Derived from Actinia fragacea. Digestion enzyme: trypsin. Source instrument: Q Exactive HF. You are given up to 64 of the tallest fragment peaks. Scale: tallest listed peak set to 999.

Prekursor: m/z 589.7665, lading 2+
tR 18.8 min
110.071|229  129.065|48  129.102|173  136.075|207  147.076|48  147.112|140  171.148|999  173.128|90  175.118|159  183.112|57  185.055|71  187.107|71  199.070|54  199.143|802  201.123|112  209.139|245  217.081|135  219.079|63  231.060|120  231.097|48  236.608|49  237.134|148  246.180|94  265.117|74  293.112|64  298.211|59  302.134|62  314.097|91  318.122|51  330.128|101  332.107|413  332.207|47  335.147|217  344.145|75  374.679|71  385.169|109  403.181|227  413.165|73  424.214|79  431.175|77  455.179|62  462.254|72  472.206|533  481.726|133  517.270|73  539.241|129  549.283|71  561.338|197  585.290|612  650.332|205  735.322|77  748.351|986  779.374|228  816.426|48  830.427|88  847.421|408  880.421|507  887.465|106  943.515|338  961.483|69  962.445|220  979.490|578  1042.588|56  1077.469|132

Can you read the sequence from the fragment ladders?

The precursor, m/z 589.7665 with charge state 2+, has neutral mass 1177.518 Da.

Starting from water plus a proton (19.018), the y series reads from the C-terminus:
y1 175.118: +156.100 = R
y2 335.147: +160.029 = C(+57.02)
y3 472.206: +137.059 = H
y4 585.290: +113.084 = L/I
y5 748.351: +163.061 = Y
y6 847.421: +99.070 = V
y7 962.445: +115.024 = D
y8 1077.469: +115.024 = maybe D
From the last y ion up to MH+: 101.06 = T

b ladder as read from the N-terminus, with a proton (1.007) as the base:
b2 217.081: +216.074 = perhaps D + T, or E + S (order unknown)
b3 332.107: +115.026 = D
b4 431.175: +99.068 = V

Reading, N- to C-terminus: T<115.024>DVYLHC[Carbamidomethyl]R (unresolved stretches are given as masses). L is written for L/I.

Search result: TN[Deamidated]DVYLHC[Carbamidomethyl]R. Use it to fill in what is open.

115.024: N[Deamidated], 115.027 by calculation
Its calculated mass is 1177.519 Da, and the precursor gives 1177.518.

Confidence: 99%
Identified fragments: 175.118 [y1], 335.147 [y2], 472.206 [y3], 585.290 [y4], 748.351 [y5], 374.679 [y5++], 847.421 [y6], 424.214 [y6++], 962.445 [y7], 481.726 [y7++], 1077.469 [y8], 539.241 [y8++], 217.081 [b2], 332.107 [b3], 431.175 [b4], 318.122 [y2-NH3], 455.179 [y3-NH3], 199.070 [b2-H2O], 314.097 [b3-H2O], 413.165 [b4-H2O], 403.181 [a4], 231.060 [internal N[Deamidated]D], 330.128 [internal N[Deamidated]DV], 110.071 [imm H], 136.075 [imm Y]